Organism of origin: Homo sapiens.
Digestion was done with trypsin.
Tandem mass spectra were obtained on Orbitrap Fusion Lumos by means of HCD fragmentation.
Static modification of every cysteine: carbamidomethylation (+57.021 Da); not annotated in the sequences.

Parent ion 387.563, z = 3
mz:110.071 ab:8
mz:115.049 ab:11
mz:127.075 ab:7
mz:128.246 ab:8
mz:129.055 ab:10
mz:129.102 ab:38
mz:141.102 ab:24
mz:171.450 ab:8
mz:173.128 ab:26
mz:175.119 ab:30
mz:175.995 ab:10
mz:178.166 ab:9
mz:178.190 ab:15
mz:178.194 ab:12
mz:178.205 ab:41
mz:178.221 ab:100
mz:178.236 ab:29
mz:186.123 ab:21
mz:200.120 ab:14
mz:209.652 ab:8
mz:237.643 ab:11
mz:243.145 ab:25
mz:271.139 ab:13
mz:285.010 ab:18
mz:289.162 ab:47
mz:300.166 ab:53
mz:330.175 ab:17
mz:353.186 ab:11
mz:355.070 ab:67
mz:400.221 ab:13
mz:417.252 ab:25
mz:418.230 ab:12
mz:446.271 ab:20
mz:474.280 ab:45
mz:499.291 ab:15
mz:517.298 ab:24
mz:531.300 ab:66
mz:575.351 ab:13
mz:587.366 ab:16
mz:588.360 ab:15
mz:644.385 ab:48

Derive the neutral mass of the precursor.
The value is 1159.667 Da, the product of (m/z − 1.00728) and 3.

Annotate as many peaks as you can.
y1 at 175.119, y2 at 289.162, y3 at 531.300, y4 at 644.385, b4 at 418.230, b5 at 517.298, b4-H2O at 400.221, b5-H2O at 499.291

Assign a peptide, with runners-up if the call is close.
KTSTVLK(gg)NR (confident, 99%)

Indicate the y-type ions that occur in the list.
y1, y2, y3 and y4.